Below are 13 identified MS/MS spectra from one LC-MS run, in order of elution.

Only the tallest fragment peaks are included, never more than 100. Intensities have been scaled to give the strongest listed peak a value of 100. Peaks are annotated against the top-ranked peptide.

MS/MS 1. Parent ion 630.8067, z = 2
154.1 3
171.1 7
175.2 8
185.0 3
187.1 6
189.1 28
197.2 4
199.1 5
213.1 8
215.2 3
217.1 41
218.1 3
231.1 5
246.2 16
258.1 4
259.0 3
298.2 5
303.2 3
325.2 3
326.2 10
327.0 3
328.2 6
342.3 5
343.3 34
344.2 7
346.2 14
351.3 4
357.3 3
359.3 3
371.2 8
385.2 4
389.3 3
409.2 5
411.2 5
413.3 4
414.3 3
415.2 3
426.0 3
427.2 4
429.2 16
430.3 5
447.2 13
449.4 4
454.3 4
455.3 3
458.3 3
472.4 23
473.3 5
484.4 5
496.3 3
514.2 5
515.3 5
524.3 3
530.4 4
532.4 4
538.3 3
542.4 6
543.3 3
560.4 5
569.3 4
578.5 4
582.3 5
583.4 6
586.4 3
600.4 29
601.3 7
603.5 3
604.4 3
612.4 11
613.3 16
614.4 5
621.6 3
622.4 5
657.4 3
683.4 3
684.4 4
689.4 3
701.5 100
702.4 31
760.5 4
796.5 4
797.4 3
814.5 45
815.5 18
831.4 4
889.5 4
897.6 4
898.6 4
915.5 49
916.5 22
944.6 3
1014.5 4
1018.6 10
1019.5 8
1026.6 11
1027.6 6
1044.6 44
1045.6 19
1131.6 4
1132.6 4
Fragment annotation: {"y1 +R": 175.2, "y2 +A": 246.2, "y3 +P": 343.3, "y4 +E": 472.4, "y5 +Q": 600.4, "y6 +T": 701.5, "y7 +L": 814.5, "y8 +T": 915.5, "y9 +E": 1044.6, "b2 +SE": 217.1, "b3 +E": 346.2, "b4 +T": 447.2, "b5 +L": 560.4, "y3-H2O": 325.2, "y3-NH3": 326.2, "y4-H2O": 454.3, "y5-H2O": 582.3, "y6-H2O": 683.4, "y6-NH3": 684.4, "y7-H2O": 796.5, "y8-H2O": 897.6, "y9-H2O": 1026.6, "b2-H2O": 199.1, "b3-H2O": 328.2, "b4-H2O": 429.2, "b5-H2O": 542.4, "a2": 189.1, "b4-H2O+i": 430.3, "y4+i": 473.3, "y5+i": 601.3, "y6+i": 702.4, "y7+i": 815.5, "y8+i": 916.5, "y9+i": 1045.6}
Peptide: SEETLTQEPAR
Estimated confidence: firm
Modified residues: none | Explained intensity: 68% | Bonds covered: 9 of 10 | Residues whose order the peaks leave open: S1-E2

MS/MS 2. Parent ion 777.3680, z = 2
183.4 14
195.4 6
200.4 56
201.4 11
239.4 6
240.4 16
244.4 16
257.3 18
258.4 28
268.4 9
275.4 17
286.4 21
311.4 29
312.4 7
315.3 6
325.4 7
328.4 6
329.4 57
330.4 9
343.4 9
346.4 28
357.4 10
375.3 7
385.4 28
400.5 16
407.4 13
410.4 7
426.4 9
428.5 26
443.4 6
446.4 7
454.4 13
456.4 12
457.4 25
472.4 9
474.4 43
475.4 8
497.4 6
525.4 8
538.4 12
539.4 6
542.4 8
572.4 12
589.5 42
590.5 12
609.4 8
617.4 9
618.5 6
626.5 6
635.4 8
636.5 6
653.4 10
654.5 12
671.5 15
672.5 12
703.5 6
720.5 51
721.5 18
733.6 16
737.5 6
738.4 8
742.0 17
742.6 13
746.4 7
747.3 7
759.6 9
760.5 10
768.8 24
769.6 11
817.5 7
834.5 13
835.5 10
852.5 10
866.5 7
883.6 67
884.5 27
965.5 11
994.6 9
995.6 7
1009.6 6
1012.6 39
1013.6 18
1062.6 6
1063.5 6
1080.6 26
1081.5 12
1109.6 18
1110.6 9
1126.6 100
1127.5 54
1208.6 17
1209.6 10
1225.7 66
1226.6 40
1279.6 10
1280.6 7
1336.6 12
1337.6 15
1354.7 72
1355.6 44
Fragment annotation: {"y2 +QK": 275.4, "y3 +A": 346.4, "y4 +Q": 474.4, "y5 +D": 589.5, "y6 +M": 720.5, "y7 +Y": 883.6, "y8 +E": 1012.6, "y9 +N": 1126.6, "y10 +V": 1225.7, "y11 +E": 1354.7, "y12²⁺ +K": 742.0, "b2 +AK": 200.4, "b3 +E": 329.4, "b4 +V": 428.5, "b5 +N": 542.4, "b6 +E": 671.5, "b7 +Y": 834.5, "b8 +M": 965.5, "b9 +D": 1080.6, "b10 +Q": 1208.6, "b11 +A": 1279.6, "y2-H2O": 257.3, "y3-H2O": 328.4, "y4-H2O": 456.4, "y4-NH3": 457.4, "y5-NH3": 572.4, "y6-NH3": 703.5, "y7-NH3": 866.5, "y8-H2O": 994.6, "y9-NH3": 1109.6, "b3-H2O": 311.4, "b4-H2O": 410.4, "b5-NH3": 525.4, "b6-H2O": 653.4, "b6-NH3": 654.5, "b7-NH3": 817.5, "b9-H2O": 1062.6, "b9-NH3": 1063.5, "a4": 400.5, "parent-H2O²⁺": 768.8, "y4+i": 475.4, "y5+i": 590.5, "y6+i": 721.5, "y7+i": 884.5, "y8+i": 1013.6, "b9+i": 1081.5, "y9-NH3+i": 1110.6, "y9+i": 1127.5, "b10+i": 1209.6, "y10+i": 1226.6, "b11+i": 1280.6, "y11+i": 1355.6}
Peptide: AKEVNEYMDQAQK
Estimated confidence: firm
Modified residues: none | Explained intensity: 72% | Bonds covered: 11 of 12 | Residues whose order the peaks leave open: Q12-K13

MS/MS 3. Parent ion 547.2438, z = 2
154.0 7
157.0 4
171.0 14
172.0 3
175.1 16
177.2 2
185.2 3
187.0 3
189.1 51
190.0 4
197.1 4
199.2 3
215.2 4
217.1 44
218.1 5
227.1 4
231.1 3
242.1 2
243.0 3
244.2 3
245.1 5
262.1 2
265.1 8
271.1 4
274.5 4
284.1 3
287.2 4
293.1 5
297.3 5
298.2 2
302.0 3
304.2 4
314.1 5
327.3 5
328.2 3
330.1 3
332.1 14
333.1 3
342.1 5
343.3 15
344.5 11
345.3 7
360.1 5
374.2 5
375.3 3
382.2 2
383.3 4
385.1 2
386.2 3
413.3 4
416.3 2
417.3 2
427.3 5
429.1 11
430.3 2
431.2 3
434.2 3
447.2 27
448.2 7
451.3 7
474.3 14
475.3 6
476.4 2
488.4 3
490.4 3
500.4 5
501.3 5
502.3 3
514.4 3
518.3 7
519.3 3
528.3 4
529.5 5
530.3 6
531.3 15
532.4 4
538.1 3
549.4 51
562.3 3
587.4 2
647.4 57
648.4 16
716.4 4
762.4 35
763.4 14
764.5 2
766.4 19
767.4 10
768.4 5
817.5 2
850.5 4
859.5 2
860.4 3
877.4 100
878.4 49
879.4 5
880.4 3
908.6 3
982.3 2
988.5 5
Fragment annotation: {"y1 +R": 175.1, "y3 +FE": 451.3, "y5 +VP": 647.4, "y6 +D": 762.4, "y7 +D": 877.4, "b2 +SE": 217.1, "b3 +D": 332.1, "b4 +D": 447.2, "y3-NH3": 434.2, "y4-H2O": 530.3, "y4-NH3": 531.3, "y7-H2O": 859.5, "y7-NH3": 860.4, "y8-H2O": 988.5, "b2-H2O": 199.2, "b3-H2O": 314.1, "b4-H2O": 429.1, "a2": 189.1, "b4-H2O+i": 430.3, "b4+i": 448.2, "y4-NH3+i": 532.4, "y5+i": 648.4, "y6+i": 763.4, "y7+i": 878.4}
Peptide: SEDDVPFER
Estimated confidence: firm
Modified residues: none | Explained intensity: 56% | Bonds covered: 5 of 8 | Residues whose order the peaks leave open: S1-E2, V5-P6, F7-E8

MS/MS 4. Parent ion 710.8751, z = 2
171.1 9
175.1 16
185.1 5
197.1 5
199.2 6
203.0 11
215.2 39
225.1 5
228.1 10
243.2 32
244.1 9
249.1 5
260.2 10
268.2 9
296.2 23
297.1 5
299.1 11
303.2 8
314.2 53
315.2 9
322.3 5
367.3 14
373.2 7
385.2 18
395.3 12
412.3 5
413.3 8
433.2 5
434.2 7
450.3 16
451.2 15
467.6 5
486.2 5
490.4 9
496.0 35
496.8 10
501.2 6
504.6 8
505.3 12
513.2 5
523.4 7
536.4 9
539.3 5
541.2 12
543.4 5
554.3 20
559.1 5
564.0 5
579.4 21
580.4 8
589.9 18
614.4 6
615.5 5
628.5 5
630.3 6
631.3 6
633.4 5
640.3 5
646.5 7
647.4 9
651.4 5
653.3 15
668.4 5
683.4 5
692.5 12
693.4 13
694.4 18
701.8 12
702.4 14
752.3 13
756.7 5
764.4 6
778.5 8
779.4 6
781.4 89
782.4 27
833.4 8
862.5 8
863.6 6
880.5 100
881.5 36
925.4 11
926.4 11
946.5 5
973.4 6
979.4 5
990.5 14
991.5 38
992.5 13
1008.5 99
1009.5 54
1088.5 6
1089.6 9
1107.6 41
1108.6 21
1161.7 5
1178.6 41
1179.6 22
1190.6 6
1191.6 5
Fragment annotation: {"y2 +RK": 303.2, "y3 +F": 450.3, "y4 +E": 579.4, "y5 +D": 694.4, "y6 +S": 781.4, "y7 +V": 880.5, "y8 +Q": 1008.5, "y9 +V": 1107.6, "y9²⁺": 554.3, "y10 +A": 1178.6, "y10²⁺": 589.9, "y11²⁺ +L": 646.5, "b2 +EL": 243.2, "b3 +A": 314.2, "b4 +V": 413.3, "b5 +Q": 541.2, "b6 +V": 640.3, "y3-NH3": 433.2, "y6-NH3": 764.4, "y7-H2O": 862.5, "y8-H2O": 990.5, "y8-NH3": 991.5, "y9-H2O": 1089.6, "y10-NH3": 1161.7, "b2-H2O": 225.1, "b3-H2O": 296.2, "b4-H2O": 395.3, "b5-H2O": 523.4, "a2": 215.2, "a4": 385.2, "parent-H2O²⁺": 701.8, "y4+i": 580.4, "y6+i": 782.4, "y7+i": 881.5, "y8-NH3+i": 992.5, "y8+i": 1009.5, "y9+i": 1108.6, "y10+i": 1179.6}
Peptide: ELAVQVSDEFRK
Estimated confidence: firm
Modified residues: none | Explained intensity: 66% | Bonds covered: 10 of 11 | Residues whose order the peaks leave open: R11-K12

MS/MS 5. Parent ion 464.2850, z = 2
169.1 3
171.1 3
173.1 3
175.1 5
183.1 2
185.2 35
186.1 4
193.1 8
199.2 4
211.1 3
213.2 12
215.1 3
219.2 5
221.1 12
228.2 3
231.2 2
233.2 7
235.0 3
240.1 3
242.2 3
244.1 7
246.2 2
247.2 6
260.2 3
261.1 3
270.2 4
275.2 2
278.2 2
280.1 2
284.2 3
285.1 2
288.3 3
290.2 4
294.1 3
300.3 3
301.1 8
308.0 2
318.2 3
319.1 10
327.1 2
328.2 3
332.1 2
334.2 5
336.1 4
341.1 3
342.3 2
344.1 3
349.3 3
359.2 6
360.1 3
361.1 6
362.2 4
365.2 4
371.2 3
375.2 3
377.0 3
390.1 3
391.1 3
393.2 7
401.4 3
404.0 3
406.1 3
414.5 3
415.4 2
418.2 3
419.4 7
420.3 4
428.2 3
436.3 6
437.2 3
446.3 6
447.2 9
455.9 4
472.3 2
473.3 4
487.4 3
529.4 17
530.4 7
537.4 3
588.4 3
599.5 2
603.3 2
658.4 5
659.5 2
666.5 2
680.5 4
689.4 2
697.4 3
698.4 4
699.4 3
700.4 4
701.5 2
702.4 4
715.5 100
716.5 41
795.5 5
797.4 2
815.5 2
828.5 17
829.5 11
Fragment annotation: {"y1 +R": 175.1, "y2 +L": 288.3, "y4 +LA": 472.3, "y5 +G": 529.4, "y6 +E": 658.4, "y7 +G": 715.5, "y8 +L": 828.5, "b2 +VL": 213.2, "y7-H2O": 697.4, "y7-NH3": 698.4, "a2": 185.2, "a3": 242.2, "y5+i": 530.4, "y6+i": 659.5, "y7+i": 716.5, "y8+i": 829.5}
Peptide: VLGEGLALR
Estimated confidence: firm
Modified residues: none | Explained intensity: 46% | Bonds covered: 7 of 8 | Residues whose order the peaks leave open: L6-A7

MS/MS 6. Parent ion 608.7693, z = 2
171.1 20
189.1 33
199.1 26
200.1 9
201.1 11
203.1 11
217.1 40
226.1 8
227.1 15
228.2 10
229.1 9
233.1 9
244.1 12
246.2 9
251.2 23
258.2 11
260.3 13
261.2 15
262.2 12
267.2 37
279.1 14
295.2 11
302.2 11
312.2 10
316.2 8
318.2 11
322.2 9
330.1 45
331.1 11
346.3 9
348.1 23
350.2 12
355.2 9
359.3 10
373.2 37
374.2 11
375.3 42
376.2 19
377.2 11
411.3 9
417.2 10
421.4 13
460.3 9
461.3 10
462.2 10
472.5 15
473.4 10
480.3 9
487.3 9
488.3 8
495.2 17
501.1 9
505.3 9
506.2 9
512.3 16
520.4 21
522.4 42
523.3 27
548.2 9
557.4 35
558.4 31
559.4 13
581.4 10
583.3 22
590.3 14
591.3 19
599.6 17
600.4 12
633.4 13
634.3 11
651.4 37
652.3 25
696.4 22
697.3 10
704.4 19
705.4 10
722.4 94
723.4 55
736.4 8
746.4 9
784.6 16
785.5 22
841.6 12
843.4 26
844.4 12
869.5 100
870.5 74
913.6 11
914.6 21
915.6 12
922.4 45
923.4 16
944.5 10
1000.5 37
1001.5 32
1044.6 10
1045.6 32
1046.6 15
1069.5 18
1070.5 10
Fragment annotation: {"y2 +NK": 261.2, "y3 +G": 318.2, "y4 +G": 375.3, "y5 +F": 522.4, "y6 +E": 651.4, "y7 +A": 722.4, "y8 +F": 869.5, "y9 +M": 1000.5, "b2 +DT": 217.1, "b3 +M": 348.1, "b4 +F": 495.2, "y2-NH3": 244.1, "y5-NH3": 505.3, "y6-H2O": 633.4, "y7-H2O": 704.4, "b2-H2O": 199.1, "b3-H2O": 330.1, "b5-H2O": 548.2, "a2": 189.1, "y7+i": 723.4}
Peptide: DTMFAEFGGNK
Estimated confidence: firm
Modified residues: none | Explained intensity: 35% | Bonds covered: 8 of 10 | Residues whose order the peaks leave open: D1-T2, N10-K11

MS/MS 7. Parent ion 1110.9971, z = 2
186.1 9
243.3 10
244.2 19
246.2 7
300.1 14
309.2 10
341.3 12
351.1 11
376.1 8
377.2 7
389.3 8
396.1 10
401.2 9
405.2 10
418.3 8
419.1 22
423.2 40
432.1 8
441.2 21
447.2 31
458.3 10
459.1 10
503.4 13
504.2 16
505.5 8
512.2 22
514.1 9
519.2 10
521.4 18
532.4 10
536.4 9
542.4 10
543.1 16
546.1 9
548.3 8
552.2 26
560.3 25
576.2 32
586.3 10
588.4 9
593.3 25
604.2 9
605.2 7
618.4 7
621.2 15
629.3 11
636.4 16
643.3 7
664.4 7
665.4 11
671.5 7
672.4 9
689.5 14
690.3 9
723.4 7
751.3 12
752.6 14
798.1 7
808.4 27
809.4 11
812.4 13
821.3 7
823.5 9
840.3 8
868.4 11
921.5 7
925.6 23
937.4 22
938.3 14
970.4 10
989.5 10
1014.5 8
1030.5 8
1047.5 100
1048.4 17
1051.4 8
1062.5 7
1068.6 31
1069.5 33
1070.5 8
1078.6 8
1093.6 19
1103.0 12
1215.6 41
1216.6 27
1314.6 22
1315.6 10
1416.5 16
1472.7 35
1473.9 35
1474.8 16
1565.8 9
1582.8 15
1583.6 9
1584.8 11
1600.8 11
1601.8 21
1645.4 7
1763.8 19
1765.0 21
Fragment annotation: {"y2 +VK": 246.2, "y4 +QF": 521.4, "y5 +D": 636.4, "y6 +D": 751.3, "y7 +G": 808.4, "y8 +E": 937.4, "y9 +M": 1068.6, "y10 +F": 1215.6, "y11 +V": 1314.6, "y13 +GT": 1472.7, "y14 +Q": 1600.8, "y15 +Y": 1763.8, "b5": 458.3, "b6 +Y": 621.2, "y4-H2O": 503.4, "y5-H2O": 618.4, "y9-NH3": 1051.4, "b5-NH3": 441.2, "b6-NH3": 604.2, "b10-NH3": 989.5, "a6": 593.3, "y7+i": 809.4, "y8+i": 938.3, "y10+i": 1216.6, "y11+i": 1315.6, "y13+i": 1473.9, "y15+i": 1765.0}
Peptide: GSANQYQGTVFMEGDDQFVK
Estimated confidence: firm
Modified residues: none | Explained intensity: 33% | Bonds covered: 12 of 19 | Residues whose order the peaks leave open: G1-Q5, G8-T9, Q17-F18, V19-K20

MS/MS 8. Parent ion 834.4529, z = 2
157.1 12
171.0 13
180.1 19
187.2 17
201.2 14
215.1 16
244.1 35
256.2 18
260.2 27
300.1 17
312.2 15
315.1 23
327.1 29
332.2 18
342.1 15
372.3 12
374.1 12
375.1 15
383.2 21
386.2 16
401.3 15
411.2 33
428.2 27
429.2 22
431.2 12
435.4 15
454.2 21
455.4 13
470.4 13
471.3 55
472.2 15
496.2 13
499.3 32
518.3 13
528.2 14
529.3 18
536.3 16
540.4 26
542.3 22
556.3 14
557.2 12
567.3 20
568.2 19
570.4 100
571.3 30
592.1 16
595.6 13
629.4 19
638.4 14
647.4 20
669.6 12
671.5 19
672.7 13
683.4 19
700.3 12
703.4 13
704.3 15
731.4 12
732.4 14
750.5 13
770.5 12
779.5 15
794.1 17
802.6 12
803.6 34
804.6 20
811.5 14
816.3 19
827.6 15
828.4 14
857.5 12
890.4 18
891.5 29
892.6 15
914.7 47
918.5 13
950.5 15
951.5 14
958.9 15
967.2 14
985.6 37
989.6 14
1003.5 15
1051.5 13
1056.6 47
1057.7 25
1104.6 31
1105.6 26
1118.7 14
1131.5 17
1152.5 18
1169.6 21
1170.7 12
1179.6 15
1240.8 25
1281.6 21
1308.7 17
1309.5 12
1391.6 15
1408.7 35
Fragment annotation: {"y3 +APK": 315.1, "y4 +G": 372.3, "y6 +PT": 570.4, "y8 +SI": 770.5, "y9 +S": 857.5, "y10 +G": 914.7, "y11 +A": 985.6, "y12 +A": 1056.6, "y13 +I": 1169.6, "y14 +A": 1240.8, "b5": 428.2, "b6 +A": 499.3, "b10": 811.5, "a6": 471.3, "b3 or y2": 244.1, "y7 or b8": 683.4, "y6+i": 571.3, "y12+i": 1057.7, "y13+i": 1170.7}
Peptide: GDALAAIAAGSSIPTGAPK
Estimated confidence: firm
Modified residues: none | Explained intensity: 30% | Bonds covered: 10 of 18 | Residues whose order the peaks leave open: G1-A5, S12-I13, P14-T15, A17-K19

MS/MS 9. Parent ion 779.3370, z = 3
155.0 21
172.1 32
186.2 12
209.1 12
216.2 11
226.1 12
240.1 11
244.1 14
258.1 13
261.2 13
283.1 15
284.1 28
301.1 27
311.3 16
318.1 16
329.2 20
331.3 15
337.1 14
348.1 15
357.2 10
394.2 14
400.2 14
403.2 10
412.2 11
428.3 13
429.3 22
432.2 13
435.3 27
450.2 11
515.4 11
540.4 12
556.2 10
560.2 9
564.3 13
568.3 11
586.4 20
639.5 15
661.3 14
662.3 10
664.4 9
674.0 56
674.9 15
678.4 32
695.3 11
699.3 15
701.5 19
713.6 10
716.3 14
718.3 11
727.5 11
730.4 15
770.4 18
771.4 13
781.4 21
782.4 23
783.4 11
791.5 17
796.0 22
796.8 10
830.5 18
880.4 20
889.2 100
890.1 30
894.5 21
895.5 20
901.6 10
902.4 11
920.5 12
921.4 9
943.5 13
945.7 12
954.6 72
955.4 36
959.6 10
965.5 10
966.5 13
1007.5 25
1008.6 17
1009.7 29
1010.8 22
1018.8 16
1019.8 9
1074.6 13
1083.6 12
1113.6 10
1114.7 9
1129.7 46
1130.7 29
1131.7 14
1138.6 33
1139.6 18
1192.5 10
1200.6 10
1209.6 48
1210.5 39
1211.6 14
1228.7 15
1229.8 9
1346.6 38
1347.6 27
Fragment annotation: {"y2 +NK": 261.2, "y3 +S": 348.1, "y4 +S": 435.3, "y5 +E": 564.3, "y6 +N": 678.4, "y7 +I": 791.5, "y8 +E": 920.5, "y9 +S": 1007.5, "y10 +M": 1138.6, "y11 +A": 1209.6, "y12 +H": 1346.6, "y12²⁺": 674.0, "y13²⁺ +L": 730.4, "y14²⁺ +M": 796.0, "y16²⁺ +GE": 889.2, "y17²⁺ +M": 954.6, "b2 +GN": 172.1, "b3 +E": 301.1, "b4 +Q": 429.3, "b5 +M": 560.2, "y6-NH3": 661.3, "b3-NH3": 284.1, "b4-NH3": 412.2, "a7": 718.3, "y9+i": 1008.6, "y10+i": 1139.6, "y11+i": 1210.5, "y12+i": 1347.6}
Peptide: GNEQMGEMLHAMSEINESSNK
Estimated confidence: firm
Modified residues: none | Explained intensity: 42% | Bonds covered: 17 of 20 | Residues whose order the peaks leave open: G1-N2, G6-E7, N20-K21

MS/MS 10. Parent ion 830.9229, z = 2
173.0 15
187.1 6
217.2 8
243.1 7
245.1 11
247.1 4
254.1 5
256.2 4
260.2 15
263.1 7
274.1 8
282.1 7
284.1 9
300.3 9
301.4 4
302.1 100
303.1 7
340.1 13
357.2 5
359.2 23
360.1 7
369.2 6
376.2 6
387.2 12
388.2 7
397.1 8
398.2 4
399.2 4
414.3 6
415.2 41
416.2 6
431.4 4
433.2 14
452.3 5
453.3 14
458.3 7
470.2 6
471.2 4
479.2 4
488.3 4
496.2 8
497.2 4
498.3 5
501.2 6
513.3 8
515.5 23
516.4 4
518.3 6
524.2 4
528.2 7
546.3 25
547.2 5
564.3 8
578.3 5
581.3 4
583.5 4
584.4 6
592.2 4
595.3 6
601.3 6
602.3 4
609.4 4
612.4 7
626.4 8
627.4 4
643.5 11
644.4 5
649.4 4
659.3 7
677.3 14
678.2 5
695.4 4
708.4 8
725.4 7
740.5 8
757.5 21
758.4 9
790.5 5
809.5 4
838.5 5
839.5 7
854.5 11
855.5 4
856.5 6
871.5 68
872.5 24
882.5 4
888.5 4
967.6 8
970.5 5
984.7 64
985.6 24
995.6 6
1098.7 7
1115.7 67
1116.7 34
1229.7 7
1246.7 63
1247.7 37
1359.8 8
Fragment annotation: {"y2 +IK": 260.2, "y3 +V": 359.2, "y4 +V": 458.3, "y5 +G": 515.5, "y6 +Q": 643.5, "y7 +N": 757.5, "y8 +N": 871.5, "y9 +I": 984.7, "y10 +M": 1115.7, "y11 +M": 1246.7, "y12 +I": 1359.8, "b2 +DG": 173.0, "b3 +E": 302.1, "b4 +I": 415.2, "b5 +M": 546.3, "b6 +M": 677.3, "b7 +I": 790.5, "y6-NH3": 626.4, "y7-NH3": 740.5, "y8-NH3": 854.5, "y9-NH3": 967.6, "y10-NH3": 1098.7, "y11-NH3": 1229.7, "b3-H2O": 284.1, "b4-H2O": 397.1, "b5-H2O": 528.2, "b6-H2O": 659.3, "a3": 274.1, "a4": 387.2, "a5": 518.3, "a6": 649.4, "y3+i": 360.1, "b4+i": 416.2, "y5+i": 516.4, "b5+i": 547.2, "y6-NH3+i": 627.4, "y6+i": 644.4, "b6+i": 678.2, "y7+i": 758.4, "y8-NH3+i": 855.5, "y8+i": 872.5, "y9+i": 985.6, "y10+i": 1116.7, "y11+i": 1247.7}
Peptide: DGEIMMINNQGVVIK
Estimated confidence: firm
Modified residues: none | Explained intensity: 72% | Bonds covered: 12 of 14 | Residues whose order the peaks leave open: D1-G2, I14-K15

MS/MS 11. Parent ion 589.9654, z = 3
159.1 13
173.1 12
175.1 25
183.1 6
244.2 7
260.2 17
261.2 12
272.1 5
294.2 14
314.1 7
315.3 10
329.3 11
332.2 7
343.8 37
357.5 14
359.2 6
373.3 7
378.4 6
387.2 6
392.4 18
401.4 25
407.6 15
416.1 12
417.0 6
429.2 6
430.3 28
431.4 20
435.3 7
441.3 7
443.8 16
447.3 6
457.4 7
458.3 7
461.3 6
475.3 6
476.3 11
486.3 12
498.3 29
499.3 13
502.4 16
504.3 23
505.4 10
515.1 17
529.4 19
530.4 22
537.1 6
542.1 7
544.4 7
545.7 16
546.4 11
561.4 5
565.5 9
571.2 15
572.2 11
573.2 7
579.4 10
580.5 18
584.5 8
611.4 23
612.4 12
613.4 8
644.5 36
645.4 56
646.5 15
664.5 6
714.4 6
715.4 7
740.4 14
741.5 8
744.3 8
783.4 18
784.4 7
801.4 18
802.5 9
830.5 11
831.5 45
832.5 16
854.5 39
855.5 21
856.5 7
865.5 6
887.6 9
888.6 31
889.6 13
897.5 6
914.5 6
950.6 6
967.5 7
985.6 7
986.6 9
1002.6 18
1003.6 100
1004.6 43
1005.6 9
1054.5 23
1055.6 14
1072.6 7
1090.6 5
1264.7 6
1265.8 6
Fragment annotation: {"y2 +FK": 294.2, "y3 +F": 441.3, "y4 +G": 498.3, "y5 +L": 611.4, "y6 +E": 740.4, "y7 +N": 854.5, "y8 +I": 967.5, "y9 +S": 1054.5, "y10²⁺ +L": 584.5, "y11 +P": 1264.7, "b2 +GD": 173.1, "b5 +GHH": 504.3, "b7 +PL": 714.4, "b8 +S": 801.4, "b8²⁺": 401.4, "b9 +I": 914.5, "b10²⁺ +N": 515.1, "b10³⁺": 343.8, "b11²⁺ +E": 579.4, "b13²⁺ +LG": 664.5, "y8-NH3": 950.6, "y8-H2O²⁺": 475.3, "b5-H2O": 486.3, "b8-H2O": 783.4, "b8-H2O²⁺": 392.4, "a5": 476.3, "y4+i": 499.3, "b5+i": 505.4, "y5+i": 612.4, "y6+i": 741.5, "b8-H2O+i": 784.4, "b8+i": 802.5, "y7+i": 855.5, "y9+i": 1055.6, "y11+i": 1265.8}
Peptide: GDGHHPLSINELGFFK
Estimated confidence: firm
Modified residues: none | Explained intensity: 35% | Bonds covered: 11 of 15 | Residues whose order the peaks leave open: G1-D2, G3-H5, F15-K16

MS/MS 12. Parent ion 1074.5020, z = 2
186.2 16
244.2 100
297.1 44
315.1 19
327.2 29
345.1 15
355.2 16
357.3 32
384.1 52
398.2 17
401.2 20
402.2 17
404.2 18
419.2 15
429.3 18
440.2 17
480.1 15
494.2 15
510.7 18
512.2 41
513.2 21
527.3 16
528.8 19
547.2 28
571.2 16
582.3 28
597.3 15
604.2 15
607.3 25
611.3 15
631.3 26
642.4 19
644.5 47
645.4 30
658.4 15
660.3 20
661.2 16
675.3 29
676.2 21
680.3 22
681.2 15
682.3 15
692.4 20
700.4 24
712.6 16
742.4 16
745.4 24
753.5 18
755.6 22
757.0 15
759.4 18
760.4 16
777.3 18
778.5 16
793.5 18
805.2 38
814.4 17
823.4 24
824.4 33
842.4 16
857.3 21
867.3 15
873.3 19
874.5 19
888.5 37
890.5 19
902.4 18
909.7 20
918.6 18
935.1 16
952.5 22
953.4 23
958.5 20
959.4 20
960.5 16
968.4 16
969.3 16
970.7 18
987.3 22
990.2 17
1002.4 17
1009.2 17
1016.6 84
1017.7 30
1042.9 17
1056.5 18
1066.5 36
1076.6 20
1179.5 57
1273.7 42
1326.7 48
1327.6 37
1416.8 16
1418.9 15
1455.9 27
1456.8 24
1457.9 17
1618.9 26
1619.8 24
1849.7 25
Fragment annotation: {"y2 +PK": 244.2, "y3 +I": 357.3, "y6 +TEI": 700.4, "y8 +GM": 888.5, "y10 +GA": 1016.6, "y11 +Y": 1179.5, "y12 +F": 1326.7, "y13 +E": 1455.9, "y14 +Y": 1618.9, "b3 +EGQ": 315.1, "b4 +S": 402.2, "b3-H2O": 297.1, "b4-H2O": 384.1, "b5-H2O": 512.2, "b6-H2O": 675.3, "b8-NH3": 952.5, "parent-NH3²⁺": 1066.5, "y10+i": 1017.7, "y12+i": 1327.6, "y13+i": 1456.8, "y14+i": 1619.8}
Peptide: EGQSQYEFYGAGMTEIIPK
Estimated confidence: firm
Modified residues: none | Explained intensity: 34% | Bonds covered: 11 of 18 | Residues whose order the peaks leave open: E1-Q3, G10-A11, G12-M13, T14-I16, P18-K19

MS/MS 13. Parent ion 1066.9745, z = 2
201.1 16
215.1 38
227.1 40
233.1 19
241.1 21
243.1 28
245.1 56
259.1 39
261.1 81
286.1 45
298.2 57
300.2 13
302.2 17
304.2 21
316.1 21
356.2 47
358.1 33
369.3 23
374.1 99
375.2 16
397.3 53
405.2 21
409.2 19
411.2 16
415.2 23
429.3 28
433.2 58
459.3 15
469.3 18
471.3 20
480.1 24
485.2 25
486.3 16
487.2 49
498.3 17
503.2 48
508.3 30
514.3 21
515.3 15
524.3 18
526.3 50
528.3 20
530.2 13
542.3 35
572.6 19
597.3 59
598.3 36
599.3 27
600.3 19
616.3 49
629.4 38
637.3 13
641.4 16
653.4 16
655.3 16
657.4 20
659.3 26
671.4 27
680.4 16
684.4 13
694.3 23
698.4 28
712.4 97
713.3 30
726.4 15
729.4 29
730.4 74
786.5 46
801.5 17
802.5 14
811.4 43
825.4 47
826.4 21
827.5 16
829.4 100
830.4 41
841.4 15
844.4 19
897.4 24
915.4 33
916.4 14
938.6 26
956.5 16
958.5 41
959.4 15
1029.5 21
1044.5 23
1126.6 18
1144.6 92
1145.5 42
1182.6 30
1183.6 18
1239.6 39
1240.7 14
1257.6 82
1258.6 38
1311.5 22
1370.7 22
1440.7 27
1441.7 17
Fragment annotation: {"y2 +IE": 261.1, "b2 +MT": 233.1, "b3 +A": 304.2, "b4 +E": 433.2, "b5 +P": 530.2, "b6 +E": 659.3, "b7 +A": 730.4, "b8 +V": 829.4, "b9 +E": 958.5, "b10 +A": 1029.5, "b11 +D": 1144.6, "b12 +L": 1257.6, "b13 +L": 1370.7, "y2-H2O": 243.1, "b2-H2O": 215.1, "b3-H2O": 286.1, "b4-H2O": 415.2, "b6-H2O": 641.4, "b7-H2O": 712.4, "b8-H2O": 811.4, "b11-H2O": 1126.6, "b12-H2O": 1239.6, "a4": 405.2, "a8": 801.5, "b7-H2O+i": 713.3, "b8+i": 830.4, "b9+i": 959.4, "b11+i": 1145.5, "b12-H2O+i": 1240.7, "b12+i": 1258.6}
Peptide: MTAEPEAVEADLLEDEEIE
Estimated confidence: firm
Modified residues: none | Explained intensity: 39% | Bonds covered: 13 of 18 | Residues whose order the peaks leave open: M1-T2, E14-E17, I18-E19

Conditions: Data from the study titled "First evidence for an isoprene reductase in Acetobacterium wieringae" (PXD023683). Recorded for this sample: organism: enrichment culture (Acetobacterium wieringae and Comamonas sp.); material: cells; medium: H2/bicarbonate minimal medium; treatment: isoprene; time: 10 days. Protein cleavage by trypsin. Instrument: Orbitrap Fusion Lumos (fragmentation by HCD). Fragment masses are of low resolution, good to about 0.5 m/z.